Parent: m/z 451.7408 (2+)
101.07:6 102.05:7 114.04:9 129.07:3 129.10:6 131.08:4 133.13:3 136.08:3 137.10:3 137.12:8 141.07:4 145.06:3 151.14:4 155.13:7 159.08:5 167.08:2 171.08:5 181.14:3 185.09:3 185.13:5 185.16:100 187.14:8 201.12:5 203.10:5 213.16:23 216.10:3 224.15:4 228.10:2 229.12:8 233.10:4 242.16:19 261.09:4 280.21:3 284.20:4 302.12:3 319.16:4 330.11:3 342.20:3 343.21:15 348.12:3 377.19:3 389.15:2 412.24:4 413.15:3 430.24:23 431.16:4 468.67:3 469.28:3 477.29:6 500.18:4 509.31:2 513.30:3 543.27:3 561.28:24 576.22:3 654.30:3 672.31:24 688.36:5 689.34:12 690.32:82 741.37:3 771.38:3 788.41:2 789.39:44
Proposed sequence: IVEMSTSK(+8.01) (confident, 99%)
Matched intensity: 71%
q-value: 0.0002
Precursor neutral mass: 901.467 Da
Stretches of unproven order: none
Interpreted peaks:
immonium E 102.05
y1-H2O 137.12
y1 155.13
a2 185.16
internal VE-CO 201.12
b2 213.16
y2-H2O 224.15
internal VE 229.12
internal EM-CO 233.10
y2 242.16
internal EM 261.09
internal EMS-H2O 330.11
b3 342.20
y3 343.21
internal EMS 348.12
y4 430.24
y5-H2O 543.27
y5 561.28
y6-H2O 672.31
y6 690.32
y7-H2O 771.38
y7 789.39

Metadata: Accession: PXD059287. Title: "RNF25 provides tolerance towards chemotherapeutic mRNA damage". Source species: Homo sapiens. Conditions of this sample: strain: HAP1; material: cells; dose: 5 µM; time: 4 hours; extract: diGly (ubiquitin remnant) peptide enrichment. Peptides were produced with trypsin as the protease. Instrument = Q Exactive Plus; fragmentation = HCD.